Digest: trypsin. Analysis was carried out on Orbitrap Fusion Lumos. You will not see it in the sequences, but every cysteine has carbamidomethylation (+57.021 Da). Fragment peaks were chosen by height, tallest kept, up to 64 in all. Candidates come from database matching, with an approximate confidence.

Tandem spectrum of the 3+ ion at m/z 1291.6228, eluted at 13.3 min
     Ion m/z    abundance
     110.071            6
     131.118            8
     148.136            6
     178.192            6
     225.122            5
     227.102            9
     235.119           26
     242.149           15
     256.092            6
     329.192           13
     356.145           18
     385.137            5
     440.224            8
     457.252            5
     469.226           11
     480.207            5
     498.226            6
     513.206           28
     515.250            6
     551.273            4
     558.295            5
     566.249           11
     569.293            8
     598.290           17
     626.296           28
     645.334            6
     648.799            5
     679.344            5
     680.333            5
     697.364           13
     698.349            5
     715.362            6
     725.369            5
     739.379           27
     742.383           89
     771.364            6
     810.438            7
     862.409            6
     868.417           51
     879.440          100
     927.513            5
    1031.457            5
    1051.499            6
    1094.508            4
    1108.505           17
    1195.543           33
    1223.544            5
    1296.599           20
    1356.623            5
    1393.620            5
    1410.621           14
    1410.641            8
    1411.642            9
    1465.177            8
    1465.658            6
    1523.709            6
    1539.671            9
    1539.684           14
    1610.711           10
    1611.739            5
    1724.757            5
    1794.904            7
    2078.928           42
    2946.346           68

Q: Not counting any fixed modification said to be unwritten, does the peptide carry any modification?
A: The answer is no.

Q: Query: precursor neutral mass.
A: 3871.847 Da, obtained as 3 × (m/z − 1.00728).

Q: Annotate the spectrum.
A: 329.192 [y3] | 457.252 [y4] | 558.295 [y5] | 645.334 [y6] | 742.383 [y7] | 879.440 [y8] | 440.224 [y8++] | 1051.499 [y10] | 1108.505 [y11] | 1195.543 [y12] | 1296.599 [y13] | 648.799 [y13++] | 1410.641 [y14] | 1539.684 [y15] | 1610.711 [y16] | 862.409 [y17++] | 2078.928 [y20] | 1356.623 [y25++] | 2946.346 [y27] | 242.149 [b2] | 515.250 [b5] | 715.362 [b7] | 927.513 [b9] | 1794.904 [b16] | 725.369 [y7-NH3] | 1393.620 [y14-NH3] | 1031.457 [y20-NH3++] | 1465.177 [y27-NH3++] | 225.122 [b2-NH3] | 498.226 [b5-NH3] | 810.438 [b8-H2O] | 227.102 [internal EP] | 235.119 [internal PH] | 356.145 [internal EPE] | 469.226 [internal LEPE] | 513.206 [internal PHYD] | 626.296 [internal PHYDI] | 739.379 [internal PHYDIL] | 110.071 [immonium H] | 1411.642 [y14 13C]

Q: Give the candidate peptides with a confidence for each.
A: LQGSELSLVPHYDILEPEELAENTSGGDHPSTQGPR
Certainty: 99%
Alternative assignments: -

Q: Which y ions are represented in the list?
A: y3, y4, y5, y6, y7, y8, y10, y11, y12, y13, y14, y15, y16, y17, y20, y25 and y27.

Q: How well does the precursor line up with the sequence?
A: A theoretical m/z of 1291.6240 puts the error at -0.9 ppm.

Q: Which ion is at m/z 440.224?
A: m/z 440.224 = y8++; the last 8 residues (HPSTQGPR), charge 2+.

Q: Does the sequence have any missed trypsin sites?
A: None were missed.